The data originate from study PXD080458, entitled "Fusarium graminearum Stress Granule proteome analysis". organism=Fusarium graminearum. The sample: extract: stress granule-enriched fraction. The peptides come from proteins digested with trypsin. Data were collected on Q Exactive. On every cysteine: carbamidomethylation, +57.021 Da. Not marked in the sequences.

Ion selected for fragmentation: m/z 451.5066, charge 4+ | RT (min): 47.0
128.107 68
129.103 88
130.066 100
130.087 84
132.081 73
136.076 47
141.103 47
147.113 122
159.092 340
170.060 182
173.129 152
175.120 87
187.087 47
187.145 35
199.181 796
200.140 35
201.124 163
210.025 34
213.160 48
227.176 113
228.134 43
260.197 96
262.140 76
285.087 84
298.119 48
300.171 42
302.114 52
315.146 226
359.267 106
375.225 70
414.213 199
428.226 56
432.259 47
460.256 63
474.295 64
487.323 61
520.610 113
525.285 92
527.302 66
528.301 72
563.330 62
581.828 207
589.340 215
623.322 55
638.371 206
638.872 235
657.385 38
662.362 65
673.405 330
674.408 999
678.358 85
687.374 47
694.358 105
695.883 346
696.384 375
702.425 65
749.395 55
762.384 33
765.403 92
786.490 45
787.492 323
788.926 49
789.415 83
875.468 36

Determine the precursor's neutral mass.
Evaluating 4 × (m/z − 1.00728) gives 1801.997 Da.

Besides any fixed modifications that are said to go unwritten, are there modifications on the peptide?
No.

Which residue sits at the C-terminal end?
R = arginine.

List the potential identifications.
1. LIWDIIQRPEHVQR 0.99

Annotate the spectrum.
- a2, 199.181
- y11²⁺ 13C, 696.384
- y11²⁺, 695.883
- imm. W, 159.092
- y10²⁺ 13C, 638.872
- y9²⁺, 581.828
- y10²⁺, 638.371
- b2, 227.176
- y8²⁺, 525.285
- y6, 765.403
- y1, 175.120
- y12²⁺, 788.926
- y11-NH3²⁺, 687.374
Another precursor seems to contribute: IIWQVIK (2+, m/z 450.29): y1 147.113, y2 260.197, y3 359.267, y4 487.323, y5 673.405, y6 786.490